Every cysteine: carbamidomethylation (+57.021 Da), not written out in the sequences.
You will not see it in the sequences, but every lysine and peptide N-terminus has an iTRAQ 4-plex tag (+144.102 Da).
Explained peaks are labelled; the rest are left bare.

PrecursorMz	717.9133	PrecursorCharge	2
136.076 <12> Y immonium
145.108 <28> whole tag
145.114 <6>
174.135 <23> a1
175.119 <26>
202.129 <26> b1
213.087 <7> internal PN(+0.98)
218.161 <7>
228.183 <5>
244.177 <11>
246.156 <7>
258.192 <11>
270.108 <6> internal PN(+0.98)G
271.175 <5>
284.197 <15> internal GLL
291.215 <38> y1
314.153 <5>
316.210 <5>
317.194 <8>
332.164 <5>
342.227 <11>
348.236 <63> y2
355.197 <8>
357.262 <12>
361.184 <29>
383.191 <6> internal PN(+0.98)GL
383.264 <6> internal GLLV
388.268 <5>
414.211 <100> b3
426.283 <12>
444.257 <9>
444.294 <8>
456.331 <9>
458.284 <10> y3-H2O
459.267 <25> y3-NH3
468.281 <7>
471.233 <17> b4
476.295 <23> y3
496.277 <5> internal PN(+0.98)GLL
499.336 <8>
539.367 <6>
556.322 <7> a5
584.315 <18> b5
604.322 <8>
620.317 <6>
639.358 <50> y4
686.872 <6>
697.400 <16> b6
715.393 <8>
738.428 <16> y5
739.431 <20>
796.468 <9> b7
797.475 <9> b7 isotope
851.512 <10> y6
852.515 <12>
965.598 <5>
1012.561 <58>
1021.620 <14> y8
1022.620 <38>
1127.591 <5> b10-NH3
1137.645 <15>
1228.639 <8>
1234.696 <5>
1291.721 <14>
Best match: GPN(+0.98)GLLVYQGK, probability 98%
Calculated mass: 1433.8122 Da; Precursor error: -0.1 ppm; Bond coverage: 9 of 10; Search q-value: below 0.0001; Protein: NADH-cytochrome b5 reductase 3 (Cyb5r3, Q9DCN2); Position in protein: 144-154; Taxon: Mus musculus; Precursor neutral mass: 1433.812 Da

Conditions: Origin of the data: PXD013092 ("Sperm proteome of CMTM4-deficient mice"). Sample from Mus musculus. The sample: material: sperm; itraq mix: Cmtm4 knockout and wild type. Proteins were cut into peptides with trypsin. Mass spectrometer: Q Exactive.